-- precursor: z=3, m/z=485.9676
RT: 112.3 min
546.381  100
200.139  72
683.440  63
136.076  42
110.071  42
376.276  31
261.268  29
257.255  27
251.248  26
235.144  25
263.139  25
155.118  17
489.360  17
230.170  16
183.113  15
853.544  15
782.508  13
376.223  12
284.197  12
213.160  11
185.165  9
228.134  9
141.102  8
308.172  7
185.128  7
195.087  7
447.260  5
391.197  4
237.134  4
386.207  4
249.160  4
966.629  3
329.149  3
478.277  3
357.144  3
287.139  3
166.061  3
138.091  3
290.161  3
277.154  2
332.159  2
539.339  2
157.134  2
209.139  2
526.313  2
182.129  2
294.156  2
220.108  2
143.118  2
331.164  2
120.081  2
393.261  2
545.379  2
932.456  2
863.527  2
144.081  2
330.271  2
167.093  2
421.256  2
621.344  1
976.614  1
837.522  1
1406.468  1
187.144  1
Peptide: NLYVIAVHGIK(tmt)
Probability: 0.99
PTMs: a TMT 6/10/11-plex tag on K11 | Precursor error: -0.2 ppm | Matched intensity: 76% | Backbone bonds with an ion: 9 of 10 | Organism: Mytilus galloprovincialis | Observed mass: 1454.881 Da | Residues whose order the peaks leave open: N1-L2
Ion assignments:
- 110.07: H immonium
- 136.08: Y immonium
- 157.13: int(IA-CO)
- 167.09: int(HG-CO)
- 185.13: int(IA)
- 185.17: int(VI-CO)
- 195.09: int(HG)
- 200.14: a2
- 209.14: int(VH-CO)
- 213.16: int(VI)
- 228.13: b2
- 230.17: whole tag
- 235.14: int(YV-CO)
- 237.13: int(VH)
- 249.16: int(LY-CO)
- 263.14: int(YV)
- 277.15: int(LY)
- 284.20: int(VIA)
- 294.16: int(VHG)
- 308.17: int(AVH)
- 376.22: int(LYV)
- 376.28: y1
- 391.20: b3
- 421.26: int(IAVH)
- 447.26: int(YVIA)
- 489.36: y2
- 546.38: y3
- 683.44: y4
- 782.51: y5
- 853.54: y6
- 966.63: y7

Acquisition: The analysed material came from Mytilus galloprovincialis. Mediterranean mussels were exposed for 7 and 28 days to seawater (control), an acetone solvent control, or 10 µg/L of the flame retardant TDCPP, and their gill proteomes were compared. Gill protein pools from the six treatments were labelled with TMT 6-plex, with one pool per treatment in each of three multiplexed experiments. Each experiment was split into eight high-pH reversed-phase fractions. The digestion used trypsin. Measurements were performed with LTQ Orbitrap Elite as the instrument.